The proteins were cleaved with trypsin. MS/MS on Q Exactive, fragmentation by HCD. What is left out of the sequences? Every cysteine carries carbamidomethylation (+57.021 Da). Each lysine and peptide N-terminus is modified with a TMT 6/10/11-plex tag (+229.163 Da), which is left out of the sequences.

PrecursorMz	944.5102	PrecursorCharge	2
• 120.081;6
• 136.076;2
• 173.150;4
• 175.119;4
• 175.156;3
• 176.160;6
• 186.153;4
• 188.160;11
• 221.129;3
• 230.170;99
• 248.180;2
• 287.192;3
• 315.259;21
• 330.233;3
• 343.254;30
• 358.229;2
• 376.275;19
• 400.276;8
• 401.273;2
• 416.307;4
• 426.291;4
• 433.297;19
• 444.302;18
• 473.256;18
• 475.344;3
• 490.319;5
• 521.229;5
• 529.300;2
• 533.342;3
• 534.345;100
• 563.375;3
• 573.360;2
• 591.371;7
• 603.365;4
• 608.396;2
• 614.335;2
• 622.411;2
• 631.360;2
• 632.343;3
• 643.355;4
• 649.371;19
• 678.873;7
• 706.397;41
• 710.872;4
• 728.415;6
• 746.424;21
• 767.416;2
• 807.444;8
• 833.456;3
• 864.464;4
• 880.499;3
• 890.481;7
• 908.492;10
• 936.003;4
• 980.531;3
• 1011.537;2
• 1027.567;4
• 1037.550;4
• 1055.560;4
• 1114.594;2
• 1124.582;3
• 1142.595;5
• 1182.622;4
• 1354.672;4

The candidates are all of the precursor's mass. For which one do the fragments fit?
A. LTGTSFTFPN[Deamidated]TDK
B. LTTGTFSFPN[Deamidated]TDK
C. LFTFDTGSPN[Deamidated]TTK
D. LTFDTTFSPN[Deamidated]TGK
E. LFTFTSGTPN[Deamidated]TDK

D, sequence LTFDTTFSPN[Deamidated]TGK. How many b and y ions match? 3 for A, 3 for B, 5 for C, 17 for D and 4 for E.

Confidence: almost certain, 99%
Peak labels:
376.275,y1
433.297,y2
534.345,y3
649.371,y4
746.424,y5
833.456,y6
980.531,y7
1182.622,y9
343.254,b1
444.302,b2
591.371,b3
706.397,b4
807.444,b5
908.492,b6
1055.560,b7
1142.595,b8
1354.672,b10
631.360,y4-H2O
632.343,y4-NH3
728.415,y5-H2O
426.291,b2-H2O
573.360,b3-H2O
890.481,b6-H2O
1037.550,b7-H2O
1124.582,b8-H2O
315.259,a1
416.307,a2
563.375,a3
880.499,a6
1027.567,a7
1114.594,a8
936.003,parent-NH3^2
120.081,immonium F
230.170,tag ion